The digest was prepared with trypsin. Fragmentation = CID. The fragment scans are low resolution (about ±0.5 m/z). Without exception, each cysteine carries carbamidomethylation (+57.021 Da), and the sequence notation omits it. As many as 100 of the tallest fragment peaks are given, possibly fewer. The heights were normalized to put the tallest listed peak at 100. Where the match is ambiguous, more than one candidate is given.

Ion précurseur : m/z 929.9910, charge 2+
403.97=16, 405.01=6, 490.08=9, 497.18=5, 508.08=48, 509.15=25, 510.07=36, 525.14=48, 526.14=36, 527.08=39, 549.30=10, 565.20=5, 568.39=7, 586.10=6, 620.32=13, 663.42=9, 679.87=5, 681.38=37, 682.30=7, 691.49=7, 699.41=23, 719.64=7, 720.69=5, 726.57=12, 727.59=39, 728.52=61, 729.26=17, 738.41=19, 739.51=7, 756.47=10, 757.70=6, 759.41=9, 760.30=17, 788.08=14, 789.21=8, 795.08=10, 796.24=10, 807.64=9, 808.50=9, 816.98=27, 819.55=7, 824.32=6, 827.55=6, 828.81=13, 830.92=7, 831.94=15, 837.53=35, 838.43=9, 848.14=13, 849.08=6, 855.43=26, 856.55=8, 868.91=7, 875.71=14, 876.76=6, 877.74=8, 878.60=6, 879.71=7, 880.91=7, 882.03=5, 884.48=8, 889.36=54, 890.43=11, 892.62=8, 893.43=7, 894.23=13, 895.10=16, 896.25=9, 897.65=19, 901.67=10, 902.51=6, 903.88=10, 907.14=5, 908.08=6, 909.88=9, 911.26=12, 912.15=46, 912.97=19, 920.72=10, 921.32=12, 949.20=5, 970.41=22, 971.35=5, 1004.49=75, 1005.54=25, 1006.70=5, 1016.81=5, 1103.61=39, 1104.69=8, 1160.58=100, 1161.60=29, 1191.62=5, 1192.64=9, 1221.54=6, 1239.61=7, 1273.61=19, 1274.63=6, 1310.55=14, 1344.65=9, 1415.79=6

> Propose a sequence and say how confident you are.
1. ATVTAAALGVDPTAASSDIK (0.99)

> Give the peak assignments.
549.30: y(5) | 620.32: y(6) | 889.36: y(9) | 1004.49: y(10) | 1103.61: y(11) | 1160.58: y(12) | 1273.61: y(13) | 1344.65: y(14) | 1415.79: y(15) | 699.41: b(8) | 756.47: b(9) | 855.43: b(10) | 970.41: b(11) | 1239.61: b(14) | 1310.55: b(15) | 497.18: b(6)-H2O | 568.39: b(7)-H2O | 681.38: b(8)-H2O | 738.41: b(9)-H2O | 837.53: b(10)-H2O | 1221.54: b(14)-H2O | 827.55: a(10) | 682.30: b(8)-H2O M+1 | 739.51: b(9)-H2O M+1 | 838.43: b(10)-H2O M+1 | 856.55: b(10) M+1 | 890.43: y(9) M+1 | 971.35: b(11) M+1 | 1005.54: y(10) M+1 | 1104.69: y(11) M+1 | 1161.60: y(12) M+1 | 1274.63: y(13) M+1

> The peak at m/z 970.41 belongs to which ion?
m/z 970.41 is assigned as b(11), that is, the first 11 residues (ATVTAAALGVD), charge 1+.